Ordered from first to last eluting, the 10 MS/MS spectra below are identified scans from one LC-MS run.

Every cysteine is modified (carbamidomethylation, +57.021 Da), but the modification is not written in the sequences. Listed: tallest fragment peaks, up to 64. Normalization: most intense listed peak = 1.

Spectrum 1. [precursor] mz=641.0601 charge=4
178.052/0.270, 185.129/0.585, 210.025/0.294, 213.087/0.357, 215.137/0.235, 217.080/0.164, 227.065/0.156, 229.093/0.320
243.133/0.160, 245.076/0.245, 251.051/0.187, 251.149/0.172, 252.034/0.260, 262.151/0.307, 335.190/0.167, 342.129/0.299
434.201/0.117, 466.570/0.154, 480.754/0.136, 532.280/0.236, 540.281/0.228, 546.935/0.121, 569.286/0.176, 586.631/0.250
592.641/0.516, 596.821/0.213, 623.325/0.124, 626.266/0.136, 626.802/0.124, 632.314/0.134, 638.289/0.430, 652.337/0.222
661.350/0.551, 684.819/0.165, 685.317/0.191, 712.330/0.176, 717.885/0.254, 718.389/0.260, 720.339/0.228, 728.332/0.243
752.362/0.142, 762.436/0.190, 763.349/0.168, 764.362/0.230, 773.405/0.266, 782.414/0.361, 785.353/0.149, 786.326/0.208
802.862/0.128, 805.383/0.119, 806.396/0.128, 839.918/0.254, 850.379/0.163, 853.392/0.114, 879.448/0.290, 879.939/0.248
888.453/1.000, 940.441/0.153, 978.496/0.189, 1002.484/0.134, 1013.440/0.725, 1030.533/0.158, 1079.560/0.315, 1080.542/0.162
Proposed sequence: AIEDEGGNPDEIEITSEGNKKTSK (prob. 0.90)
Intensity explained: 46%
Cleavages seen: 12 of 23
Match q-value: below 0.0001
Neutral mass: 2560.211 Da
Order not fixed by the main ion series: A1-I2, E3-E5, G6-N8, S16-E17, G18-K21, T22-K24
Fragment assignments: [(335.190, "y3"), (762.436, "y7"), (978.496, "y9"), (1079.560, "y10"), (540.281, "y10 2+"), (596.821, "y11 2+"), (661.350, "y12 2+"), (717.885, "y13 2+"), (782.414, "y14 2+"), (839.918, "y15 2+"), (888.453, "y16 2+"), (592.641, "y16 3+"), (1002.484, "y19 2+"), (185.129, "b2"), (786.326, "b8"), (480.754, "y9-H2O 2+"), (652.337, "y12-H2O 2+"), (773.405, "y14-H2O 2+"), (879.448, "y16-H2O 2+"), (879.939, "y16-NH3 2+"), (229.093, "GGN internal"), (342.129, "PDE internal"), (718.389, "y13 2+ isotope")]

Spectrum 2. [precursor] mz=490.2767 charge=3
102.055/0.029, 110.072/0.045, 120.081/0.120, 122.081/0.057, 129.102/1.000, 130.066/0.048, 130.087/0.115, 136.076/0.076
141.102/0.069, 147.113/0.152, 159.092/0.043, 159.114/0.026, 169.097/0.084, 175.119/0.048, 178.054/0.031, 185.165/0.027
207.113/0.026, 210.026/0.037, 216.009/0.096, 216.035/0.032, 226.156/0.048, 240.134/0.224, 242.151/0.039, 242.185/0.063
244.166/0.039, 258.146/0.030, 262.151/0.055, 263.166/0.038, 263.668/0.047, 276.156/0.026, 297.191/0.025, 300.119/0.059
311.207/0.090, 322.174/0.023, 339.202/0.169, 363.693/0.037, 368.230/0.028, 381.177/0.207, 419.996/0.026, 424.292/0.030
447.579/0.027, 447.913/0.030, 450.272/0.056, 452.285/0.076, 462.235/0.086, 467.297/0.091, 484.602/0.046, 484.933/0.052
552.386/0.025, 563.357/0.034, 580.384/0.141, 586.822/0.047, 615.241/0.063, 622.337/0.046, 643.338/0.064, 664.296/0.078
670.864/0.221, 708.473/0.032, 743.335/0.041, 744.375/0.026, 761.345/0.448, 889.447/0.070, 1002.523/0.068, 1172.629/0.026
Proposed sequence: KPAAVLKPSDWEK (prob. 0.99)
Intensity explained: 80%
Cleavages seen: 11 of 12
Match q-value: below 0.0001
Neutral mass: 1467.808 Da
Order not fixed by the main ion series: S9-D10
Fragment assignments: [(147.113, "y1"), (276.156, "y2"), (462.235, "y3"), (664.296, "y5"), (761.345, "y6"), (381.177, "y6 2+"), (889.447, "y7"), (1002.523, "y8"), (1172.629, "y10"), (586.822, "y10 2+"), (622.337, "y11 2+"), (670.864, "y12 2+"), (447.579, "y12 3+"), (226.156, "b2"), (297.191, "b3"), (368.230, "b4"), (467.297, "b5"), (580.384, "b6"), (708.473, "b7"), (129.102, "y1-H2O"), (130.087, "y1-NH3"), (258.146, "y2-H2O"), (130.066, "y2-NH3 2+"), (743.335, "y6-H2O"), (450.272, "b5-NH3"), (563.357, "b6-NH3"), (552.386, "a6"), (484.602, "precursor-NH3 3+"), (141.102, "PA-CO internal"), (169.097, "PA internal"), (240.134, "PAA internal"), (242.151, "AAV internal"), (242.185, "LK internal"), (300.119, "PSD internal"), (339.202, "PAAV internal"), (452.285, "PAAVL internal"), (615.241, "PSDWE internal"), (102.055, "imm. E"), (159.092, "imm. W"), (447.913, "y12 3+ isotope"), (484.933, "precursor-NH3 3+ isotope")]

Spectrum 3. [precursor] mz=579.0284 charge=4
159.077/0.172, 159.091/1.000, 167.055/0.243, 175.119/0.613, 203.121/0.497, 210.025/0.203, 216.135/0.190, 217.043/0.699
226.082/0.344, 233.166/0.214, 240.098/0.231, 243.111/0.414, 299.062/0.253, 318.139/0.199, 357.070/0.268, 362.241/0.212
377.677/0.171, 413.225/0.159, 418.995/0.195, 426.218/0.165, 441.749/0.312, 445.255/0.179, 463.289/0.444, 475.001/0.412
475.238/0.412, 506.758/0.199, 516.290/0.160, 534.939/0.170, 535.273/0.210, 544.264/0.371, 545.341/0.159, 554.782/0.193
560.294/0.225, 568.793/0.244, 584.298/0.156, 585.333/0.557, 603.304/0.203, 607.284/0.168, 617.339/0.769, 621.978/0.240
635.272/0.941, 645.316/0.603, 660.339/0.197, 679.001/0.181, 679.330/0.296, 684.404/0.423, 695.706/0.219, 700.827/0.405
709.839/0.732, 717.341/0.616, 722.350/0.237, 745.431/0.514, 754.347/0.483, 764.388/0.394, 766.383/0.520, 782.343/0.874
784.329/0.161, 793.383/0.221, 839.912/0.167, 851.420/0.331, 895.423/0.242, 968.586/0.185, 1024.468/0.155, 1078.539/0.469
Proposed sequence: NRGFCFLEYEDHKTAAQAR (prob. 0.99)
Intensity explained: 39%
Cleavages seen: 11 of 18
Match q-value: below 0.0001
Neutral mass: 2312.084 Da
Order not fixed by the main ion series: N1-F4, Y9-D11, A16-A18
Fragment assignments: [(175.119, "y1"), (445.255, "y4"), (516.290, "y5"), (617.339, "y6"), (745.431, "y7"), (441.749, "y8 2+"), (645.316, "y11 2+"), (709.839, "y12 2+"), (766.383, "y13 2+"), (839.912, "y14 2+"), (475.238, "b4"), (635.272, "b5"), (318.139, "b5 2+"), (782.343, "b6"), (895.423, "b7"), (1024.468, "b8"), (554.782, "y10-H2O 2+"), (700.827, "y12-H2O 2+"), (754.347, "a6")]
Probable co-eluting peptide: SRDLLVQQASQCLSK, charge 3, m/z 578.30; its peaks: b5 585.333, b6 684.404, y6 722.350, y7 793.383

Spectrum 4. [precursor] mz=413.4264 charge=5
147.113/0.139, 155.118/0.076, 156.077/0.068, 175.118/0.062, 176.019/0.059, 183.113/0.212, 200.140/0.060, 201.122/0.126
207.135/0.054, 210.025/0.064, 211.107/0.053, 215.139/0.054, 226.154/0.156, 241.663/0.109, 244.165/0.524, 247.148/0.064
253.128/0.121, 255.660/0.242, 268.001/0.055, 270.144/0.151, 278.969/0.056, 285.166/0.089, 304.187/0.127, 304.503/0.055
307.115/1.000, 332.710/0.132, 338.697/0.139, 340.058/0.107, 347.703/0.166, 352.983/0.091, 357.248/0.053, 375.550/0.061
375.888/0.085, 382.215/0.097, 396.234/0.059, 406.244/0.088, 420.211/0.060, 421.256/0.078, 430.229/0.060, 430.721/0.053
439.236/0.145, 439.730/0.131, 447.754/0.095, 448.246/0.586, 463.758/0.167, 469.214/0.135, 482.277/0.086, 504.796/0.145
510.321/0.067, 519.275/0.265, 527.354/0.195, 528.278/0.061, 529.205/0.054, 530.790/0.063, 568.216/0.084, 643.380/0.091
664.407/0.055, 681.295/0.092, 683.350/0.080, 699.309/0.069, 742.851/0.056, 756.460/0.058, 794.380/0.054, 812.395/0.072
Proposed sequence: KRGAPPSSNIEDFHGLLPK (prob. 0.99)
Intensity explained: 41%
Cleavages seen: 12 of 18
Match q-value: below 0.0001
Neutral mass: 2062.096 Da
Order not fixed by the main ion series: K1-A4, S8-I10, G15-L16
Fragment assignments: [(147.113, "y1"), (244.165, "y2"), (357.248, "y3"), (527.354, "y5"), (664.407, "y6"), (332.710, "y6 2+"), (406.244, "y7 2+"), (463.758, "y8 2+"), (528.278, "y9 2+"), (207.135, "b4 2+"), (255.660, "b5 2+"), (304.187, "b6 2+"), (347.703, "b7 2+"), (226.154, "y2-H2O"), (519.275, "y9-H2O 2+"), (396.234, "b4-NH3"), (247.148, "b5-NH3 2+"), (338.697, "b7-H2O 2+"), (382.215, "b8-H2O 2+"), (439.236, "b9-H2O 2+"), (439.730, "b9-NH3 2+"), (285.166, "RGA internal"), (421.256, "HGLL internal"), (529.205, "EDFH internal")]

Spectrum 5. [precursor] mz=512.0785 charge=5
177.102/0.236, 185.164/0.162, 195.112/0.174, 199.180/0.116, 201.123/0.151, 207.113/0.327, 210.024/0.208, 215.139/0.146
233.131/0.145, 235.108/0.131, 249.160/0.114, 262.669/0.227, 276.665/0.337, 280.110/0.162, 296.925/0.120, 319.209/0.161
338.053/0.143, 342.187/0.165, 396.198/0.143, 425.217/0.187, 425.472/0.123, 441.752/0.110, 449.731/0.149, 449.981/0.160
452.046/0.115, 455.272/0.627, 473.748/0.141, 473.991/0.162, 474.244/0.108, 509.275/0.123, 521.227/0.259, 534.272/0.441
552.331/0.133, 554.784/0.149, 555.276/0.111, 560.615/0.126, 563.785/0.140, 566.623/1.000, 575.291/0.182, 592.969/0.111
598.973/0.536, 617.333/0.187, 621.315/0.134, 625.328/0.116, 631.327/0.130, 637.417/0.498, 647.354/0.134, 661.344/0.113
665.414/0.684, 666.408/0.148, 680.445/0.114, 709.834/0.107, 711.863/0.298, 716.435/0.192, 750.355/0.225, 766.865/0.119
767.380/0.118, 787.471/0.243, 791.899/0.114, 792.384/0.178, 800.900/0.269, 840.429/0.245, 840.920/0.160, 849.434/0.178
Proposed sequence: ARNLPLPPPPPPRGGDLMAYDRR (prob. 0.90)
Intensity explained: 43%
Cleavages seen: 7 of 22
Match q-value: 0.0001
Neutral mass: 2555.356 Da
Order not fixed by the main ion series: A1-N3, P10-R23
Fragment assignments: [(800.900, "y14 2+"), (534.272, "y14 3+"), (849.434, "y15 2+"), (566.623, "y15 3+"), (598.973, "y16 3+"), (631.327, "y17 3+"), (342.187, "b3"), (455.272, "b4"), (552.331, "b5"), (276.665, "b5 2+"), (665.414, "b6"), (791.899, "y14-H2O 2+"), (792.384, "y14-NH3 2+"), (840.429, "y15-H2O 2+"), (840.920, "y15-NH3 2+"), (637.417, "a6")]

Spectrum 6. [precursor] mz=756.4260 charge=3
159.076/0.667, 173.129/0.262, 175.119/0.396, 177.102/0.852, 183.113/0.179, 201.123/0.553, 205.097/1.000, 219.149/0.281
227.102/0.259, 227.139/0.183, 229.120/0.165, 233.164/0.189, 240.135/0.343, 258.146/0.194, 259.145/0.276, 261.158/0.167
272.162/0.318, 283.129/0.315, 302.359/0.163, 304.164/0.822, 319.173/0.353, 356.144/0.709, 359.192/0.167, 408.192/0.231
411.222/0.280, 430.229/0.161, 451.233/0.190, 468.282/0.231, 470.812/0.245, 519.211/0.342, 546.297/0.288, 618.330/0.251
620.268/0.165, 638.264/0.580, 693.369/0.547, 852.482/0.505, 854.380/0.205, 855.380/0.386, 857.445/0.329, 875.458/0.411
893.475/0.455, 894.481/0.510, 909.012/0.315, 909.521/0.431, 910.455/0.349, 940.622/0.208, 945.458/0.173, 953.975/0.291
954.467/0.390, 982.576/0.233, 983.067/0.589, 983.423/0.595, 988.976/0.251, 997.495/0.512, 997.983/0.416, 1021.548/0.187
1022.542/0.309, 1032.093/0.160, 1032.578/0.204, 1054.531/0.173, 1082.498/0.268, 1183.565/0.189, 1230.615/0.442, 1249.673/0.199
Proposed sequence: GFVFITFKEEEPVKKVLEK (prob. 0.90)
Intensity explained: 22%
Cleavages seen: 5 of 18
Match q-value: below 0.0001
Neutral mass: 2266.256 Da
Order not fixed by the main ion series: G1-F2, T6-E11, P12-K19
Fragment assignments: [(940.622, "y8"), (470.812, "y8 2+"), (852.482, "y14 2+"), (1032.093, "y17 2+"), (205.097, "b2"), (304.164, "b3"), (451.233, "b4"), (258.146, "y2-H2O"), (177.102, "a2"), (356.144, "EEP internal")]

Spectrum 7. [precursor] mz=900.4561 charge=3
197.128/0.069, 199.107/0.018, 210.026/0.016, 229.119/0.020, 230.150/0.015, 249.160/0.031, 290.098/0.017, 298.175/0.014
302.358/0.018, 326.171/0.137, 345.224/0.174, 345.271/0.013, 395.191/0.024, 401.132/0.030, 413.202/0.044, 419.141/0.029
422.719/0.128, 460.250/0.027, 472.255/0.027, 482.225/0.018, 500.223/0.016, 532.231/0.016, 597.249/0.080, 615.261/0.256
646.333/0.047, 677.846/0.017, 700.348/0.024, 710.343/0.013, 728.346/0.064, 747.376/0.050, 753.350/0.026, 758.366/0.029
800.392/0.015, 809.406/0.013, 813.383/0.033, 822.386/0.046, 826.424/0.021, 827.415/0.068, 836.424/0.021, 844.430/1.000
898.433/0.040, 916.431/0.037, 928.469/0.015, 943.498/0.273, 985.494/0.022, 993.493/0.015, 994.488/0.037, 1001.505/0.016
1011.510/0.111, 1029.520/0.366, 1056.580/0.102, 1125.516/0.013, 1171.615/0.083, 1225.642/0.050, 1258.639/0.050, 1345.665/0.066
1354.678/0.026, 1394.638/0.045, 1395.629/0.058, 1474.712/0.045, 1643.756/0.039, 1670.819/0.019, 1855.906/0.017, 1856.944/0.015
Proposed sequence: TKVENGEGTIPVESSDIVPTWDGIR (prob. 0.99)
Intensity explained: 85%
Cleavages seen: 15 of 24
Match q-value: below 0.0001
Neutral mass: 2698.346 Da
Order not fixed by the main ion series: T1-K2, V3-E7, G8-T9, P11-V12, G23-R25
Fragment assignments: [(345.224, "y3"), (460.250, "y4"), (646.333, "y5"), (747.376, "y6"), (844.430, "y7"), (422.719, "y7 2+"), (943.498, "y8"), (472.255, "y8 2+"), (1056.580, "y9"), (1171.615, "y10"), (1258.639, "y11"), (1345.665, "y12"), (1474.712, "y13"), (1670.819, "y15"), (230.150, "b2"), (758.366, "b7"), (916.431, "b9"), (1029.520, "b10"), (1225.642, "b12"), (1354.678, "b13"), (677.846, "b13 2+"), (1643.756, "b16"), (822.386, "b16 2+"), (1855.906, "b18"), (928.469, "b18 2+"), (826.424, "y7-H2O"), (827.415, "y7-NH3"), (898.433, "b9-H2O"), (1011.510, "b10-H2O"), (813.383, "b16-H2O 2+"), (197.128, "PV internal"), (199.107, "PT internal"), (229.119, "VE internal"), (290.098, "SSD internal"), (298.175, "VPT internal"), (326.171, "PVE internal"), (413.202, "PVES internal"), (419.141, "ESSD internal"), (615.261, "PVESSD internal")]

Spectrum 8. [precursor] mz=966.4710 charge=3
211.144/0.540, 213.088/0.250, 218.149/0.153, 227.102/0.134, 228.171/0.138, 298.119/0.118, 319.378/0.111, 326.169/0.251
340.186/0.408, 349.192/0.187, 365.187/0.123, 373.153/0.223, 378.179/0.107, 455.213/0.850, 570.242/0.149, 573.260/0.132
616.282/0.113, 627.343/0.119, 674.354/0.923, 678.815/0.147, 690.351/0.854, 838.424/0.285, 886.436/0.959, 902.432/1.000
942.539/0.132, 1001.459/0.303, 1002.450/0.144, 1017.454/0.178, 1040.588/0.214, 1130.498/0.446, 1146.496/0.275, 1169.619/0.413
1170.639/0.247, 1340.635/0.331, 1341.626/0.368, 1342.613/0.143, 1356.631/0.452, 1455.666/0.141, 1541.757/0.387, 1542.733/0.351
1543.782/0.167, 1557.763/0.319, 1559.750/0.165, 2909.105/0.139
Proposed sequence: VKVWGNVGTVEWADPIEDPDPEVM[+15.9949]AK (prob. 0.90)
Intensity explained: 53%
Cleavages seen: 10 of 25
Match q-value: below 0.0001
Neutral mass: 2896.391 Da
Order not fixed by the main ion series: V1-K2, V3-V10, W12-D14, P15-I16, P19-D20, P21-V23, A25-K26
Fragment assignments: [(218.149, "y2"), (365.187, "y3"), (690.351, "y6"), (902.432, "y8"), (1017.454, "y9"), (1146.496, "y10"), (1356.631, "y12"), (678.815, "y12 2+"), (228.171, "b2"), (1040.588, "b10"), (1169.619, "b11"), (1541.757, "b14"), (1340.635, "b24 2+"), (838.424, "y8-CH4SO"), (211.144, "b2-NH3"), (326.169, "DPI internal"), (340.186, "PIE internal"), (373.153, "WAD internal"), (455.213, "DPIE internal")]

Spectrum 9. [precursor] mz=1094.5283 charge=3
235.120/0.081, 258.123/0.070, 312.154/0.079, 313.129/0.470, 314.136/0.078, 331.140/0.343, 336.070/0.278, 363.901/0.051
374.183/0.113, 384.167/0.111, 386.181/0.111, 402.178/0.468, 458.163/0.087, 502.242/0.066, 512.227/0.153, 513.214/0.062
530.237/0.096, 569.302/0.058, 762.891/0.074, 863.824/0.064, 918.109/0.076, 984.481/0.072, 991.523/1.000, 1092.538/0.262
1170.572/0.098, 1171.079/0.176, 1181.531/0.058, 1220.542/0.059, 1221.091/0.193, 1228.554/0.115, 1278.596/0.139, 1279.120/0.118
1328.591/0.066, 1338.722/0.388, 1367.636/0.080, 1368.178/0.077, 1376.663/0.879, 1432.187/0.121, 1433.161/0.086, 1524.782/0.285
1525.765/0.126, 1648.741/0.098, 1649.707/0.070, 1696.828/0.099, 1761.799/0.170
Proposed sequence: GSWAQPVDTGVSEASLGDGEPHIPSLLSMSTR (prob. 0.90)
Intensity explained: 79%
Cleavages seen: 12 of 31
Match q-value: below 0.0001
Neutral mass: 3280.563 Da
Order not fixed by the main ion series: G1-W3, P6-V7, G10-V11, S12-E13, A14-L16, G17-D18, G19-E20, P21-I23, P24-R32
Fragment assignments: [(991.523, "y9"), (1338.722, "y12"), (1524.782, "y14"), (762.891, "y14 2+"), (1696.828, "y16"), (984.481, "y19 2+"), (1092.538, "y21 2+"), (1170.572, "y23 2+"), (1221.091, "y24 2+"), (1278.596, "y25 2+"), (1376.663, "y27 2+"), (331.140, "b3"), (402.178, "b4"), (530.237, "b5"), (1368.178, "y27-NH3 2+"), (1432.187, "y28-NH3 2+"), (313.129, "b3-H2O"), (384.167, "b4-H2O"), (512.227, "b5-H2O"), (513.214, "b5-NH3"), (1367.636, "b14-H2O"), (374.183, "a4"), (502.242, "a5"), (235.120, "PH internal"), (258.123, "WA internal"), (312.154, "PVD internal"), (386.181, "WAQ internal"), (1171.079, "y23 2+ isotope")]

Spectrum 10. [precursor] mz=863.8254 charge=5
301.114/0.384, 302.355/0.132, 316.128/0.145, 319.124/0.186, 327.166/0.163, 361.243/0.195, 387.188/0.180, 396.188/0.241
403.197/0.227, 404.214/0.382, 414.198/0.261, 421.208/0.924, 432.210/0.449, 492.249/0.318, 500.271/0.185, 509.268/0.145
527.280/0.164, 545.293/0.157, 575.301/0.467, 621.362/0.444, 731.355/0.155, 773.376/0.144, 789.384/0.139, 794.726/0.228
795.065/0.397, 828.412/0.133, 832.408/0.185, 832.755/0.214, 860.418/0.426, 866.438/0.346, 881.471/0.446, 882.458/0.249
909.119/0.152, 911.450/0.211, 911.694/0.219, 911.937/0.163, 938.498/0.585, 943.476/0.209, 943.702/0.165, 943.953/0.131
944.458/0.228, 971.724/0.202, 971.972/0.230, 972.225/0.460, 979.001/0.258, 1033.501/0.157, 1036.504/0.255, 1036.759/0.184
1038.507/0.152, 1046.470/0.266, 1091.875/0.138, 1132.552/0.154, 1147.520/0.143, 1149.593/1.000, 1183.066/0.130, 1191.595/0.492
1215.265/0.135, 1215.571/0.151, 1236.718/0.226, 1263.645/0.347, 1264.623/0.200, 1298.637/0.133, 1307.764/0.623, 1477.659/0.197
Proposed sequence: SSSGLLEWESKSDALETLGFLNHYQMKNPNGPYPYTLK (prob. 0.90)
Intensity explained: 50%
Cleavages seen: 17 of 37
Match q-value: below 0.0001
Neutral mass: 4314.091 Da
Order not fixed by the main ion series: S1-G4, E7-W8, E9-A14, G19-N22, H23-K27, P29-N30, P32-Y33, T36-K38
Fragment assignments: [(361.243, "y3"), (621.362, "y5"), (881.471, "y7"), (938.498, "y8"), (1149.593, "y10"), (575.301, "y10 2+"), (1263.645, "y11"), (1191.595, "y20 2+"), (794.726, "y20 3+"), (832.408, "y21 3+"), (1298.637, "y22 2+"), (909.119, "y23 3+"), (319.124, "b4"), (432.210, "b5"), (545.293, "b6"), (860.418, "b8"), (1477.659, "b14"), (1183.066, "b22 2+"), (1264.623, "b34 3+"), (1132.552, "y10-NH3"), (301.114, "b4-H2O"), (414.198, "b5-H2O"), (527.280, "b6-H2O"), (404.214, "a5"), (316.128, "EW internal"), (387.188, "SDAL internal"), (795.065, "y20 3+ isotope")]

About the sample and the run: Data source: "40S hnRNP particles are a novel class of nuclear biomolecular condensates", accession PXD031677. Sample source (organism): Homo sapiens. Enzyme used for proteolysis: trypsin.